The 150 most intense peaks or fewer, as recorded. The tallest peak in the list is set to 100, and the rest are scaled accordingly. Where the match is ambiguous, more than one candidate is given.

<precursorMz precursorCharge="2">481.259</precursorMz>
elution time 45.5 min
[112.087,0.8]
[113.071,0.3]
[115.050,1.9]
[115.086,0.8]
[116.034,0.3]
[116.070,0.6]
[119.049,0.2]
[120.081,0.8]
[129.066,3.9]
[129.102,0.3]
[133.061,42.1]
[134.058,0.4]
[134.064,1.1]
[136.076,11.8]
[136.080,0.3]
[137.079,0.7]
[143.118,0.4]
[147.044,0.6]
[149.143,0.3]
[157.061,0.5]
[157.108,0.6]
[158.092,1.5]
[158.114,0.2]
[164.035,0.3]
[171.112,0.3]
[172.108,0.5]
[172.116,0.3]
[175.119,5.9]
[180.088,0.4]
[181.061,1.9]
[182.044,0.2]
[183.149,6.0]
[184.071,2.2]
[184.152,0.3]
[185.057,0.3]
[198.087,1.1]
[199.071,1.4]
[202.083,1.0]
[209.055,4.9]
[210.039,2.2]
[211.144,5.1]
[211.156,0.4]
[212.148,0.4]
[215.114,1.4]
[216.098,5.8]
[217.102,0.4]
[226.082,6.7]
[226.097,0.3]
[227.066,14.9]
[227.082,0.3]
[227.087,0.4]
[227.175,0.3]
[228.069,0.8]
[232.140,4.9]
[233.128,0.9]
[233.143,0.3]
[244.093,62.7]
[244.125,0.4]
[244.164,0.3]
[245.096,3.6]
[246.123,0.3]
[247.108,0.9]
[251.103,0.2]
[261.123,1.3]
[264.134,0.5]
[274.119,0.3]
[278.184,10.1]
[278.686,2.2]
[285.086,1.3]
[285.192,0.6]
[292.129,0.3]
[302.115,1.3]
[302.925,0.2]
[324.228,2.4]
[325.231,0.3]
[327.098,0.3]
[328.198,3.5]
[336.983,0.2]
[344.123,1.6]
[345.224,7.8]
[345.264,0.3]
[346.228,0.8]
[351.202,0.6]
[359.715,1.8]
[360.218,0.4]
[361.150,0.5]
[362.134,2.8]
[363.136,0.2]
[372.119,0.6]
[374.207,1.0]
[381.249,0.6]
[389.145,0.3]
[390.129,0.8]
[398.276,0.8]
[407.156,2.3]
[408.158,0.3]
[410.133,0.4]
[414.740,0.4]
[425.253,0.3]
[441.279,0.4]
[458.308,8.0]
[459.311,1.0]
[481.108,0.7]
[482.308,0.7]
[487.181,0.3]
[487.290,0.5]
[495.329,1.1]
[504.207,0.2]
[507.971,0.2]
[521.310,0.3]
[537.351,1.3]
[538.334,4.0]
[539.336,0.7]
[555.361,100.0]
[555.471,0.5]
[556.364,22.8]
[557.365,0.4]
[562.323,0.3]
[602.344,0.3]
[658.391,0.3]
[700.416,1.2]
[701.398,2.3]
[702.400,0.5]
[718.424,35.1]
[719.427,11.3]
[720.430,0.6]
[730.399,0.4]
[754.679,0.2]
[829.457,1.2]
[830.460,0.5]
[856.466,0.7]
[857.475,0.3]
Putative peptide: DQYPILGR
Match confidence: 50%
Runners-up: DQYPLLGR 50%
Leucine and isoleucine cannot be told apart here.
Neutral mass: 960.503 Da
Matched peaks, taking the likeliest candidate:
* 175.119 = y1
* 232.140 = y2
* 345.224 = y3
* 458.308 = y4
* 555.361 = y5
* 278.184 = y5²⁺
* 718.424 = y6
* 359.715 = y6²⁺
* 244.093 = b2
* 407.156 = b3
* 504.207 = b4
* 157.108 = y1-H2O
* 158.092 = y1-NH3
* 215.114 = y2-NH3
* 328.198 = y3-NH3
* 441.279 = y4-NH3
* 538.334 = y5-NH3
* 701.398 = y6-NH3
* 351.202 = y6-NH3²⁺
* 829.457 = y7-NH3
* 226.082 = b2-H2O
* 227.066 = b2-NH3
* 389.145 = b3-H2O
* 390.129 = b3-NH3
* 487.181 = b4-NH3
* 216.098 = a2
* 143.118 = int LG-CO
* 171.112 = int LG
* 183.149 = int PI-CO
* 211.144 = int PI
* 227.175 = int IL
* 233.128 = int YP-CO
* 261.123 = int YP
* 264.134 = int QY-CO
* 292.129 = int QY
* 324.228 = int PIL
* 374.207 = int YPI
* 381.249 = int PILG
* 487.290 = int YPIL
* 112.087 = immonium R-NH3
* 136.076 = immonium Y
* 137.079 = immonium Y iso1
* 184.152 = int PI-CO iso1
* 212.148 = int PI iso1
* 217.102 = a2 iso1
* 233.143 = y2 iso1
* 245.096 = b2 iso1
* 278.686 = y5²⁺ iso1
* 325.231 = int PIL iso1
* 346.228 = y3 iso1
* 360.218 = y6²⁺ iso1
* 408.158 = b3 iso1
* 459.311 = y4 iso1
* 539.336 = y5-NH3 iso1
* 556.364 = y5 iso1
* 557.365 = y5 iso2
* 702.400 = y6-NH3 iso1
* 719.427 = y6 iso1
* 720.430 = y6 iso2
* 830.460 = y7-NH3 iso1

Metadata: The sample: organism: Brassica napus; material: rapeseed protein isolate; extract: alkaline extraction, acid precipitation, soluble at pH 7.2, ultrafiltration 3 kDa. Proteins were digested with trypsin. Tandem mass spectra were obtained on Orbitrap Exploris 480 by means of HCD fragmentation.